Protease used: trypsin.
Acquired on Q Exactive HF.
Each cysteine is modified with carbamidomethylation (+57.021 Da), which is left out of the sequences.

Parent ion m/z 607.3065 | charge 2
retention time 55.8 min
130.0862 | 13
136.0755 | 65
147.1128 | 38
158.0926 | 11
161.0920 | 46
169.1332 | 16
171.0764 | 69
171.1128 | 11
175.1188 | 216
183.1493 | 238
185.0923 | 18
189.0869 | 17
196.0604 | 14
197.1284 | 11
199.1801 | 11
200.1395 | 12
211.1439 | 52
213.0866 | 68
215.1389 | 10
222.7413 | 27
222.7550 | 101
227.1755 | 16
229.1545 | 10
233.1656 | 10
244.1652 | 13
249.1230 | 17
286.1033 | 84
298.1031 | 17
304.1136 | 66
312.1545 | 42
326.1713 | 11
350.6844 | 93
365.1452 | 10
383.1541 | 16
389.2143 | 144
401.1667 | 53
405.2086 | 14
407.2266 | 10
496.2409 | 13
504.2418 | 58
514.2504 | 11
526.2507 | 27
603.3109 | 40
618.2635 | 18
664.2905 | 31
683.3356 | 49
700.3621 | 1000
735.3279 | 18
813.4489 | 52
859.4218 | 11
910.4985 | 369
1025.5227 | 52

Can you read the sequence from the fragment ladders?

The precursor at m/z 607.3065 with charge 2+ has a neutral mass of 1212.598 Da.

y series read C-terminus first; origin at water plus a proton (19.018):
y1 175.1188: +156.1010 = R
y3 389.2143: +214.0955 = possibly D + V (order not shown)
y4 504.2418: +115.0275 = D
y5 603.3109: +99.0691 = V
y6 700.3621: +97.0512 = P
y7 813.4489: +113.0868 = L/I
y8 910.4985: +97.0496 = P
y9 1025.5227: +115.0242 = D
Interval from the last y ion to the full peptide (MH+): 188.08 = possibly S + T (order not shown)

The b ions, taken from the N-terminus, build up from a proton (1.007):
b2 189.0869: +188.0796 = possibly G + M, or S + T (order not shown)
b3 304.1136: +115.0267 = D
b4 401.1667: +97.0531 = P
b5 514.2504: +113.0837 = L/I

These singly charged ions give only part of the sequence: [188.0796 Da]DPLPVD[214.0955 Da]R. L = Leu or Ile.

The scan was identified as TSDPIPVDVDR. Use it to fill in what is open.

Gap 188.0796 -> TS (188.080)
Gap 214.0955 -> VD (214.095)
Calculated mass 1212.599 Da; observed 1212.598 Da.

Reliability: 0.99
Fragment ions: 158.09 is y1-NH3; 161.09 is a2; 169.13 is int. PV-CO; 171.08 is b2-H2O; 175.12 is y1; 183.15 is int. PI-CO; 185.09 is int. DP-CO; 189.09 is b2; 197.13 is int. PV; 211.14 is int. PI; 213.09 is int. DP; 286.10 is b3-H2O; 304.11 is b3; 312.15 is int. PVD; 326.17 is int. DPI; 350.68 is y6^2+; 383.15 is b4-H2O; 389.21 is y3; 401.17 is b4; 407.23 is y7^2+; 496.24 is b5-H2O; 504.24 is y4; 514.25 is b5; 526.25 is int. PVDVD; 603.31 is y5; 683.34 is y6-NH3; 700.36 is y6; 813.45 is y7; 910.50 is y8; 1025.52 is y9